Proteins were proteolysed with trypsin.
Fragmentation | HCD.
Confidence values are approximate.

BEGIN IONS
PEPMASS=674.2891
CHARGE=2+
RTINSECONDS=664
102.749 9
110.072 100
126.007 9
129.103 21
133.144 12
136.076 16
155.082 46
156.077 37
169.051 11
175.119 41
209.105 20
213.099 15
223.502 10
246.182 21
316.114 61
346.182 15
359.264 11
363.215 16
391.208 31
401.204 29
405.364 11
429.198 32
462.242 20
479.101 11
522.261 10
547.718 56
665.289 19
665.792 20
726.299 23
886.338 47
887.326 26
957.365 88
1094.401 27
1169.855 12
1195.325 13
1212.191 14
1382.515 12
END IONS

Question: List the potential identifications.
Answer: PGVHAC(cam)GYC(cam)GNR (very high)

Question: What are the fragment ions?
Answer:
y1 175.119
y3 346.182
y6 726.299
y7 886.338
y8 957.365
y9^2 547.718
b2 155.082
b4 391.208
b5 462.242
a4 363.215
parent-18^2 665.289
internal HA 209.105
imm(H) 110.072
imm(Y) 136.076
parent-18^2 M+1 665.792

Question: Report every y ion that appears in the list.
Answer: y1, y3, y6, y7, y8 and y9.

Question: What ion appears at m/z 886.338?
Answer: m/z 886.338 corresponds to y7, i.e. the last 7 residues (CGYCGNR), charge 1+.